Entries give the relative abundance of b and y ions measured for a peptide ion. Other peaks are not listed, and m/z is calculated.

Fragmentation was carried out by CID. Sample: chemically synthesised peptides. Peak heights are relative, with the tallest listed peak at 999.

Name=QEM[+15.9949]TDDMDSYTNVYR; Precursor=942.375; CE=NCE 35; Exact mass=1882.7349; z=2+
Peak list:
1) 338.182:493 y2
2) 405.144:48 b3
3) 437.251:187 y3
4) 509.235:7 y8 2+
5) 551.294:450 y4
6) 621.218:72 b5
7) 632.269:3 y10 2+
8) 652.341:999 y5
9) 736.245:118 b6
10) 740.306:48 y12 2+
11) 813.824:189 y13 2+
12) 815.405:450 y6
13) 867.286:237 b7
14) 878.345:63 y14 2+
15) 902.437:949 y7
16) 982.313:193 b8
17) 1017.464:861 y8
18) 1069.345:50 b9
19) 1148.504:596 y9
20) 1232.408:135 b10
21) 1263.531:674 y10
22) 1333.456:76 b11
23) 1378.558:262 y11
24) 1447.499:58 b12
25) 1479.606:367 y12
26) 1546.567:105 b13
27) 1626.641:133 y13
28) 1709.630:64 b14

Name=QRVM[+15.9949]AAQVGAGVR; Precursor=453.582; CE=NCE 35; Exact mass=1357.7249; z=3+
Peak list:
1) 143.087:2 b2 2+
2) 166.108:63 y3 2+
3) 175.119:28 y1
4) 201.627:4 y4 2+
5) 230.137:11 y5 2+
6) 266.139:10 b4 2+
7) 274.187:28 y2
8) 279.672:136 y6 2+
9) 285.167:19 b2
10) 301.658:87 b5 2+
11) 331.209:195 y3
12) 337.176:434 b6 2+
13) 343.701:109 y7 2+
14) 379.219:23 y8 2+
15) 384.235:14 b3
16) 401.205:981 b7 2+
17) 402.246:202 y4
18) 414.738:16 y9 2+
19) 459.267:999 y5
20) 479.250:237 b9 2+
21) 514.769:315 b10 2+
22) 531.271:31 b4
23) 537.790:12 y11 2+
24) 543.280:64 b11 2+
25) 558.336:474 y6
26) 592.814:62 b12 2+
27) 602.308:36 b5
28) 615.840:21 y12 2+
29) 673.345:108 b6
30) 686.394:273 y7
31) 757.432:6 y8
32) 801.404:144 b7
33) 828.469:6 y9
34) 900.472:5 b8
35) 957.493:1 b9

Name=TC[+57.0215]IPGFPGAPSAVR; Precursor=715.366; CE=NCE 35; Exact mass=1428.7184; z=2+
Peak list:
1) 262.086:108 b2
2) 274.187:4 y2
3) 329.188:1 y7 2+
4) 345.224:3 y3
5) 375.170:212 b3
6) 432.257:2 y4
7) 451.248:2 y9 2+
8) 472.222:10 b4
9) 528.285:181 y11 2+
10) 529.244:104 b5
11) 529.309:104 y5
12) 584.827:213 y12 2+
13) 600.346:11 y6
14) 657.368:23 y7
15) 664.843:6 y13 2+
16) 676.312:368 b6
17) 754.421:534 y8
18) 773.365:9 b7
19) 830.387:10 b8
20) 901.424:97 b9
21) 901.489:97 y9
22) 958.510:23 y10
23) 998.476:5 b10
24) 1055.563:999 y11
25) 1085.508:2 b11
26) 1156.546:6 b12
27) 1168.647:44 y12
28) 1255.614:14 b13

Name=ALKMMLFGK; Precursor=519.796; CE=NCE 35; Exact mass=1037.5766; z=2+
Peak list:
1) 147.113:4 y1
2) 185.128:42 b2
3) 204.134:62 y2
4) 288.156:2 b5 2+
5) 313.223:41 b3
6) 351.203:133 y3
7) 418.232:5 b7 2+
8) 427.735:999 y7 2+
9) 444.264:147 b4
10) 464.287:116 y4
11) 484.277:181 y8 2+
12) 575.304:56 b5
13) 595.327:310 y5
14) 688.388:102 b6
15) 726.368:929 y6
16) 835.457:95 b7
17) 854.463:422 y7
18) 892.478:47 b8
19) 967.547:7 y8

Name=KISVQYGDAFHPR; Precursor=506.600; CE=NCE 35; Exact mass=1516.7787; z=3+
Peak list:
1) 165.113:1 b3 2+
2) 175.119:58 y1
3) 205.119:79 y3 2+
4) 242.186:44 b2
5) 272.172:420 y2
6) 278.653:92 y4 2+
7) 278.676:92 b5 2+
8) 314.172:231 y5 2+
9) 329.218:15 b3
10) 360.208:24 b6 2+
11) 371.685:48 y6 2+
12) 388.719:20 b7 2+
13) 400.196:107 y7 2+
14) 409.231:356 y3
15) 428.287:84 b4
16) 446.232:33 b8 2+
17) 481.728:204 y8 2+
18) 481.751:204 b9 2+
19) 545.757:48 y9 2+
20) 555.285:18 b10 2+
21) 556.299:432 y4
22) 556.345:432 b5
23) 595.291:92 y10 2+
24) 623.814:228 b11 2+
25) 627.336:145 y5
26) 638.807:999 y11 2+
27) 672.341:16 b12 2+
28) 695.349:879 y12 2+
29) 719.409:43 b6
30) 742.363:116 y6
31) 776.430:25 b7
32) 799.385:193 y7
33) 891.457:147 b8
34) 962.448:194 y8
35) 962.494:194 b9
36) 1090.506:22 y9
37) 1109.563:52 b10
38) 1189.575:2 y10
39) 1276.607:1 y11

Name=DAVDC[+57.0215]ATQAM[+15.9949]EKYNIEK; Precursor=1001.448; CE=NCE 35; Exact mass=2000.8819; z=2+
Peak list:
1) 286.140:9 b3
2) 389.239:68 y3
3) 401.167:47 b4
4) 503.282:180 y4
5) 561.197:38 b5
6) 571.282:8 y9 2+
7) 632.234:109 b6
8) 635.311:23 y10 2+
9) 666.346:311 y5
10) 685.835:49 y11 2+
11) 721.353:63 y12 2+
12) 733.282:109 b7
13) 750.311:43 b13 2+
14) 794.441:358 y6
15) 801.369:678 y13 2+
16) 807.332:74 b14 2+
17) 858.882:333 y14 2+
18) 861.341:112 b8
19) 863.874:111 b15 2+
20) 908.416:130 y15 2+
21) 923.483:245 y7
22) 928.396:118 b16 2+
23) 932.378:190 b9
24) 943.935:999 y16 2+
25) 1070.519:238 y8
26) 1079.413:66 b10
27) 1141.556:441 y9
28) 1208.456:113 b11
29) 1269.614:188 y10
30) 1336.551:51 b12
31) 1370.662:349 y11
32) 1441.699:152 y12
33) 1499.614:125 b13
34) 1601.730:41 y13
35) 1613.657:102 b14
36) 1716.757:45 y14
37) 1726.741:164 b15
38) 1815.825:3 y15
39) 1855.784:59 b16
40) 1886.862:1 y16

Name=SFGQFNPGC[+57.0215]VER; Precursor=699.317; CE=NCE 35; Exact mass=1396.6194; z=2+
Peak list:
1) 235.108:41 b2
2) 292.129:15 b3
3) 304.162:46 y2
4) 359.171:13 y6 2+
5) 403.230:73 y3
6) 416.193:5 y7 2+
7) 420.188:53 b4
8) 489.727:11 y8 2+
9) 553.756:22 y9 2+
10) 563.261:52 y4
11) 567.256:100 b5
12) 620.282:59 y5
13) 655.801:14 y11 2+
14) 681.299:202 b6
15) 717.335:999 y6
16) 778.352:15 b7
17) 831.378:436 y7
18) 835.373:22 b8
19) 978.446:325 y8
20) 995.404:28 b9
21) 1094.472:27 b10
22) 1106.505:13 y9
23) 1163.526:53 y10
24) 1223.515:24 b11

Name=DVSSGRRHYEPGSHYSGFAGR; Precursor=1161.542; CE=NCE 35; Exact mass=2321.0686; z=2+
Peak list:
1) 446.188:1 b5
2) 450.246:8 y4
3) 507.267:8 y5
4) 519.741:1 y10 2+
5) 568.268:1 y11 2+
6) 594.281:14 b10 2+
7) 594.299:14 y6
8) 602.289:21 b6
9) 632.789:1 y12 2+
10) 671.318:2 b12 2+
11) 714.321:4 y13 2+
12) 757.363:21 y7
13) 758.390:40 b7
14) 782.850:9 y14 2+
15) 860.901:60 y15 2+
16) 864.896:9 b15 2+
17) 894.422:34 y8
18) 895.449:16 b8
19) 908.411:3 b16 2+
20) 936.922:12 b17 2+
21) 938.951:28 y16 2+
22) 967.462:60 y17 2+
23) 981.454:43 y9
24) 1010.978:41 y18 2+
25) 1038.475:17 y10
26) 1045.975:55 b19 2+
27) 1054.494:47 y19 2+
28) 1058.513:58 b9
29) 1074.486:628 b20 2+
30) 1104.028:999 y20 2+
31) 1135.528:697 y11
32) 1187.555:211 b10
33) 1264.571:25 y12
34) 1284.608:1 b11
35) 1341.629:17 b12
36) 1427.634:31 y13
37) 1428.661:16 b13
38) 1564.693:133 y14
39) 1565.720:49 b14
40) 1720.794:23 y15
41) 1728.784:9 b15
42) 1815.816:4 b16
43) 1872.837:4 b17

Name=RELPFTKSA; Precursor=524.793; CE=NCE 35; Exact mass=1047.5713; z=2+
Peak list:
1) 177.087:98 y2
2) 277.153:3 y5 2+
3) 286.151:45 b2
4) 305.182:103 y3
5) 322.182:2 b5 2+
6) 372.706:25 b6 2+
7) 382.221:2 y7 2+
8) 399.235:236 b3
9) 406.230:89 y4
10) 436.753:88 b7 2+
11) 446.742:4 y8 2+
12) 480.269:775 b8 2+
13) 496.288:37 b4
14) 553.298:7 y5
15) 643.356:479 b5
16) 650.351:111 y6
17) 744.404:999 b6
18) 763.435:22 y7
19) 872.499:451 b7
20) 892.477:11 y8